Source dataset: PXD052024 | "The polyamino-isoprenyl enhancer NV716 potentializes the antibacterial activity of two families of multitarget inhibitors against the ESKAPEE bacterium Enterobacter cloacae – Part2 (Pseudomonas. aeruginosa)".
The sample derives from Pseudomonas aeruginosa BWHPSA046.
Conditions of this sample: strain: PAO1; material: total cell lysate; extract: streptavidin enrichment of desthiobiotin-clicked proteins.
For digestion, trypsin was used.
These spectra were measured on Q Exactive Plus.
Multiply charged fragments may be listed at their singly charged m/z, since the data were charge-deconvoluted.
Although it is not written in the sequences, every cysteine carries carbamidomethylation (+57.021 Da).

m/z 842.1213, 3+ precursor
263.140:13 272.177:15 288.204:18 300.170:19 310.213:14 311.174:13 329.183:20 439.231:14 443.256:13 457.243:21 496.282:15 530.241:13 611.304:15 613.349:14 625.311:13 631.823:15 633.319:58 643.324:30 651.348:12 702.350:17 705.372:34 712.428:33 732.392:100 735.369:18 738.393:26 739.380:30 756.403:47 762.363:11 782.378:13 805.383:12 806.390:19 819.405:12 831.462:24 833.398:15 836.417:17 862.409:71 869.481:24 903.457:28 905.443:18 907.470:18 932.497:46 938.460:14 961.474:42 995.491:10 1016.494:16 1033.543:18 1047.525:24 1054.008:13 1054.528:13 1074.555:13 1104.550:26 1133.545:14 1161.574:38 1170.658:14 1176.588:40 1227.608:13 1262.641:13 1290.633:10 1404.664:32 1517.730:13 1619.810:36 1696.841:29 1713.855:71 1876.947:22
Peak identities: y2 288.204, y5 633.319, y6 732.392, y7 831.462, y8 932.497, y9 1047.525, y10 1161.574, y11 1290.633, y12 1404.664, y13 1517.730, y15 1713.855, b4 443.256, b6 613.349, b7 712.428, y15-NH3 1696.841, PVI internal 310.213
Proposed peptide: TLVELGVVPVINENDTVVTDEIR [99%]
Elemental formula: C110H186N28O39
Theoretical neutral mass: 2523.3432 Da
Error: -0.4 ppm
Matched intensity: 36%
Bond coverage: 14 of 22
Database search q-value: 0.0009
Protein match: Glutamate 5-kinase (proB, Q9HVL9)
Position in protein: 127-149
Measured neutral mass: 2523.342 Da
Residues whose order the peaks leave open: T1-E4, L5-G6, P9-V10, T19-E21, I22-R23